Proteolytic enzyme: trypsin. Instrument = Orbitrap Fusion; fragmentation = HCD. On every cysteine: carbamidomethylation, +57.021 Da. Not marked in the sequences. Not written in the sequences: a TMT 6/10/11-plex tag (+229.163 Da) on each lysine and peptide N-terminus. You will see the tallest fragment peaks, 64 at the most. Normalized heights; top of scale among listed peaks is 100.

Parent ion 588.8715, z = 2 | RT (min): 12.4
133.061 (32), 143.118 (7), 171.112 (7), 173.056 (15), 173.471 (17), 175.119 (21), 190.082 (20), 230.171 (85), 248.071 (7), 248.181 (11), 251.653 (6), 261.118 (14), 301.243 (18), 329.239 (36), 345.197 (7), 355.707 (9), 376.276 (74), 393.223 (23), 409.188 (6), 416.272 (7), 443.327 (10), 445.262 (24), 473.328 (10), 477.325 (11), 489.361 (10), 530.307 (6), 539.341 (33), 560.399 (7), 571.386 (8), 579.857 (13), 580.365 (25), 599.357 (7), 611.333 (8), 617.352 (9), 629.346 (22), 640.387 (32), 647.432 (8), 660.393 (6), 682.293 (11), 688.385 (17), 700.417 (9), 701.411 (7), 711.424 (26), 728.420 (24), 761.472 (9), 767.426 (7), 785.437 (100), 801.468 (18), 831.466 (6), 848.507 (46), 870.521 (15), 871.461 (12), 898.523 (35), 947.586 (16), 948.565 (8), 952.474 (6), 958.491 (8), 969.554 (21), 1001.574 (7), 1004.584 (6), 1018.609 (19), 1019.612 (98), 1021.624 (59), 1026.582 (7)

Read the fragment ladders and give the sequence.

Neutral mass 1175.728 Da (precursor m/z 588.8715, 2+).

Start at 19.018 (water plus a proton) and follow the y series from the C-terminus:
y1 376.276: +357.258 = K(+229.16)
y2 489.361: +113.085 = L/I
y3 560.399: +71.038 = A
y4 647.432: +87.033 = S
y5 761.472: +114.040 = N
y6 848.507: +87.035 = S
From: last y ion; to: whole peptide (MH+); difference: 328.23 = V with the terminal +229.16

b ladder as read from the N-terminus, with a proton (1.007) as the base:
b1 329.239: +328.232 = V with the terminal +229.16
b2 416.272: +87.033 = S
b4 617.352: +201.080 = possibly N + S
b5 688.385: +71.033 = A
b6 801.468: +113.083 = L/I
Step from the final b ion to the whole peptide (MH+ - H2O): 357.26 = K(+229.16)

The spectrum is assigned to VSNSAIK, calculated mass 1175.728 Da. The masses do not tell L from I, so that choice is not read from the ladders.

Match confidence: firm, 99%
Assignments: 230.171 cleaved tag; 376.276 y1; 848.507 y6; 329.239 b1; 580.365 prec-NH3++; 301.243 a1; 801.468 b6; 688.385 b5; 489.361 y2; 617.352 b4; 761.472 y5; 647.432 y4; 560.399 y3; 416.272 b2; 660.393 a5